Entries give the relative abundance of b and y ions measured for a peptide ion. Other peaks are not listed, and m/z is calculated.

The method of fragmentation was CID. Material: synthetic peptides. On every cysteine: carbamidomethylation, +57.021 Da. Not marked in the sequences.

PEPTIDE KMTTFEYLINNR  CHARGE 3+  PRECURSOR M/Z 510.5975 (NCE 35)
MZ 175.119 relInt 3 ion y1
MZ 258.648 relInt 16 ion y4^2
MZ 260.143 relInt 3 ion b2
MZ 289.162 relInt 9 ion y2
MZ 315.190 relInt 15 ion y5^2
MZ 361.190 relInt 2 ion b3
MZ 369.678 relInt 10 ion b6^2
MZ 396.722 relInt 25 ion y6^2
MZ 403.205 relInt 100 ion y3
MZ 451.210 relInt 22 ion b7^2
MZ 461.243 relInt 5 ion y7^2
MZ 462.238 relInt 8 ion b4
MZ 516.289 relInt 69 ion y4
MZ 534.777 relInt 2 ion y8^2
MZ 564.294 relInt 39 ion b9^2
MZ 609.307 relInt 7 ion b5
MZ 621.315 relInt 3 ion b10^2
MZ 629.373 relInt 25 ion y5
MZ 635.825 relInt 3 ion y10^2
MZ 678.337 relInt 4 ion b11^2
MZ 701.345 relInt 7 ion y11^2
MZ 738.349 relInt 27 ion b6
MZ 792.436 relInt 10 ion y6
MZ 901.412 relInt 30 ion b7
MZ 1014.496 relInt 21 ion b8

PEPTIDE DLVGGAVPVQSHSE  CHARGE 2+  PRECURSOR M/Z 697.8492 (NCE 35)
MZ 229.118 relInt 3 ion b2
MZ 328.187 relInt 4 ion b3
MZ 385.208 relInt 3 ion b4
MZ 442.230 relInt 2 ion b5
MZ 459.183 relInt 3 ion y4
MZ 505.749 relInt 1 ion y10^2
MZ 513.267 relInt 16 ion b6
MZ 534.259 relInt 4 ion y11^2
MZ 583.794 relInt 25 ion y12^2
MZ 587.242 relInt 4 ion y5
MZ 612.335 relInt 59 ion b7
MZ 624.323 relInt 5 ion b13^2
MZ 640.336 relInt 5 ion y13^2
MZ 686.310 relInt 2 ion y6
MZ 783.363 relInt 100 ion y7
MZ 808.456 relInt 2 ion b9
MZ 882.432 relInt 22 ion y8
MZ 936.515 relInt 3 ion b10
MZ 953.469 relInt 6 ion y9
MZ 1010.490 relInt 7 ion y10
MZ 1067.512 relInt 25 ion y11
MZ 1166.580 relInt 2 ion y12

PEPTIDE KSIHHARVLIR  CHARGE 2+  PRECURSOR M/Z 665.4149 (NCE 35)
MZ 288.203 relInt 2 ion y2
MZ 329.218 relInt 3 ion b3
MZ 401.287 relInt 4 ion y3
MZ 415.741 relInt 2 ion b7^2
MZ 432.780 relInt 2 ion y7^2
MZ 465.275 relInt 2 ion b8^2
MZ 466.277 relInt 12 ion b4
MZ 500.355 relInt 9 ion y4
MZ 501.309 relInt 14 ion y8^2
MZ 521.817 relInt 8 ion b9^2
MZ 557.851 relInt 9 ion y9^2
MZ 578.359 relInt 24 ion b10^2
MZ 601.367 relInt 20 ion y10^2
MZ 603.336 relInt 13 ion b5
MZ 656.457 relInt 100 ion y5
MZ 674.373 relInt 4 ion b6
MZ 727.494 relInt 4 ion y6
MZ 830.474 relInt 7 ion b7
MZ 864.553 relInt 10 ion y7
MZ 929.543 relInt 4 ion b8
MZ 1042.627 relInt 9 ion b9
MZ 1155.711 relInt 42 ion b10

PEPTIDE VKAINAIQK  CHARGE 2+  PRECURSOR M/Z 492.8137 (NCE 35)
MZ 147.113 relInt 2 ion y1
MZ 228.171 relInt 16 ion b2
MZ 275.171 relInt 2 ion y2
MZ 299.208 relInt 4 ion b3
MZ 343.713 relInt 3 ion y6^2
MZ 388.255 relInt 2 ion y3
MZ 412.292 relInt 3 ion b4
MZ 443.279 relInt 27 ion y8^2
MZ 459.293 relInt 5 ion y4
MZ 526.335 relInt 1 ion b5
MZ 573.336 relInt 14 ion y5
MZ 597.372 relInt 2 ion b6
MZ 686.420 relInt 19 ion y6
MZ 710.456 relInt 5 ion b7
MZ 757.457 relInt 100 ion y7
MZ 838.515 relInt 7 ion b8